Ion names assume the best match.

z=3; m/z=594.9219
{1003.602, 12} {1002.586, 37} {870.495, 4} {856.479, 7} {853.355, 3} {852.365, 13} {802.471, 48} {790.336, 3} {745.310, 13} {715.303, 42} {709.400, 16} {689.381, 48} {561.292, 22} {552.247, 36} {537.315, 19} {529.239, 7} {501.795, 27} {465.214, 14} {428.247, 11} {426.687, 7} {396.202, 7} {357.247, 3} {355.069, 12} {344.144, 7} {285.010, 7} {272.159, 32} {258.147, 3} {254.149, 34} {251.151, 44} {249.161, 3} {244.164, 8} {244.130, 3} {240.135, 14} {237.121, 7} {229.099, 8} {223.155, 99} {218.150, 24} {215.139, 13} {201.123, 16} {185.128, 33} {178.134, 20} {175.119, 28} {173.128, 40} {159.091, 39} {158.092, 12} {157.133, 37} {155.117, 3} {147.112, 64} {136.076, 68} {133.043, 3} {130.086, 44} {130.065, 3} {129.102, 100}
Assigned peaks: 129.10 [y1-18], 130.09 [y1-17], 133.04 [Imm-C(cam)], 136.08 [Imm-Y], 147.11 [y1], 159.09 [Imm-W], 223.16 [a2], 251.15 [b2], 396.20 [b3-18], 426.69 [y7^2], 465.21 [y4], 529.24 [b4], 552.25 [y5], 715.30 [y6], 745.31 [b6], 852.37 [y7]
Ranking:
  HIYDTDWHYSC[+57.0215]GTK (very strong, 99%)
Mods: carbamidomethylation on C11
Chemical formula: C79H107N21O25S
Mass error: -1.6 ppm
Bond coverage: 8 of 13
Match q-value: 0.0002
Probable second peptide in the scan: LASLLKDEVAK, charge 2, m/z 593.86; its peaks: 185.13 [b2], 218.15 [y2], 272.16 [b3], 689.38 [y6], 802.47 [y7], 870.50 [b8], 1002.59 [y9]

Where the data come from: Biological source: Arabidopsis thaliana. Experimental condition: strain: Col-0; material: roots; treatment: naphthyl acetic acid; dose: 5 µM; time: 3 days after treatment (17 days growth); medium: 0.3x Murashige and Skoog, 1% sucrose, liquid; extract: anti-GFP co-immunoprecipitation of crosslinked microsomes. The digesting enzyme was trypsin. Mass spectrometer used: Q Exactive.